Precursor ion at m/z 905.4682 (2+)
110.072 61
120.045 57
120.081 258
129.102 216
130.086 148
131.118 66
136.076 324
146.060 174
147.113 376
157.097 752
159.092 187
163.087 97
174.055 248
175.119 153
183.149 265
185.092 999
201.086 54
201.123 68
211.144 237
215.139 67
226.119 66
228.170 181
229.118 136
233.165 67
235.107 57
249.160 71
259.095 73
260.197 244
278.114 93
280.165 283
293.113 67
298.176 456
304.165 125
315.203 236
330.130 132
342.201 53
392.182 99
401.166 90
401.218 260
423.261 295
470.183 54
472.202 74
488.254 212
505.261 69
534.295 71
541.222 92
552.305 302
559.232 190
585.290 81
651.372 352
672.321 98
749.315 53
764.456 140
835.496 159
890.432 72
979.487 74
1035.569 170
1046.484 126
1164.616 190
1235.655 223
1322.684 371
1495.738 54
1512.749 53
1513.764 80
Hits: {"SPLW[+3.9949]SAEEAAIVEYLK": "probable"}
Chemical formula: C83H128N18O27
Cleavages seen: 13 of 15
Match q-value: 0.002
Stretches of unproven order: S1-P2, E8-A9
Fragment assignments: 147.113 = y1 | 260.197 = y2 | 423.261 = y3 | 552.305 = y4 | 651.372 = y5 | 764.456 = y6 | 835.496 = y7 | 1035.569 = y9 | 1164.616 = y10 | 1235.655 = y11 | 1322.684 = y12 | 1512.749 = y13 | 185.092 = b2 | 298.176 = b3 | 488.254 = b4 | 1046.484 = b10 | 129.102 = y1-18 | 130.086 = y1-17 | 534.295 = y4-18 | 1495.738 = y13-17 | 280.165 = b3-18 | 157.097 = a2 | 183.149 = int. PL-28 | 201.086 = int. AE | 201.123 = int. VE-28 | 211.144 = int. PL | 229.118 = int. VE | 278.114 = int. W[+3.9949]S | 293.113 = int. EY | 304.165 = int. LW[+3.9949] | 330.130 = int. AEE | 342.201 = int. IVE | 392.182 = int. VEY | 401.166 = int. AEEA | 401.218 = int. PLW[+3.9949] | 136.076 = immonium Y | 159.092 = immonium W | 1513.764 = y13 M+1

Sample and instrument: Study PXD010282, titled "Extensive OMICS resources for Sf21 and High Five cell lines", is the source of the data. Species in the dataset: Spodoptera frugiperda and Trichoplusia ni. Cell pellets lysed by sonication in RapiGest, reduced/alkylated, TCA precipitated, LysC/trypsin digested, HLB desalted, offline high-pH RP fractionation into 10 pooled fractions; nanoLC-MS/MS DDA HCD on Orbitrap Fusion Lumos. Recorded for this sample: strain: Sf21; material: cells; extract: tryptic peptides, high pH reversed-phase prefractionated; method: MaxQuant Andromeda peak list, HCD FTMS. Protease for the digest: trypsin. Fragment peaks have been charge-reduced to 1+ wherever their charge could be determined.